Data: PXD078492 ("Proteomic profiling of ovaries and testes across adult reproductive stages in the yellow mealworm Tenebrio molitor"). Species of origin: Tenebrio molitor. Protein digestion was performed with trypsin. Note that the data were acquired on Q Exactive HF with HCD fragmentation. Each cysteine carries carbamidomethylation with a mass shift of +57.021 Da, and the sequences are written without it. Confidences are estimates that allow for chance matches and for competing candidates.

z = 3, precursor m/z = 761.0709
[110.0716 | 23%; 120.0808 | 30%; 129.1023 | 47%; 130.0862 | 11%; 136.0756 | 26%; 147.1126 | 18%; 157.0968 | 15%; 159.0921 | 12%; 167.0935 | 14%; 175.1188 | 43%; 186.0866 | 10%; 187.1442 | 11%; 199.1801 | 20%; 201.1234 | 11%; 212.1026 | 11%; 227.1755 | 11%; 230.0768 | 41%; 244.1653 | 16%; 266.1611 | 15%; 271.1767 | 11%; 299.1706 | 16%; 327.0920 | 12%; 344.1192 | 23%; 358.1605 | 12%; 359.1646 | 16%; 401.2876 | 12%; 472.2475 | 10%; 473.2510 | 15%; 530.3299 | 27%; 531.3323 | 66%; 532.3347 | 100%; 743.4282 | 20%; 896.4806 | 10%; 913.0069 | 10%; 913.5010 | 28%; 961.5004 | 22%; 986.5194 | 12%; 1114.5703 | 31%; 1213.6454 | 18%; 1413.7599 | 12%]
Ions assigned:
129.1023,y1-H2O
230.0768,b2
1114.5703,y11
344.1192,b3
1213.6454,y12
147.1126,y1
299.1706,internal LGQ
244.1653,y2
358.1605,internal EEV
1413.7599,y14
327.0920,b3-NH3
986.5194,y9
130.0862,y1-NH3
186.0866,internal GAG
913.0069,y18++
ID: DNNLGQLITVVGAGEEVAKEPK (90%)
Modifications: none
Molecular formula: C98H165N27O35
Theoretical neutral mass: 2280.1961 Da
Backbone bonds with an ion: 9 of 21
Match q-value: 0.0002
Protein: Moesin/ezrin/radixin homolog 1 (GEV33_008956, A0A8J6LA58)
Taxon: Tenebrio molitor
Precursor neutral mass: 2280.191 Da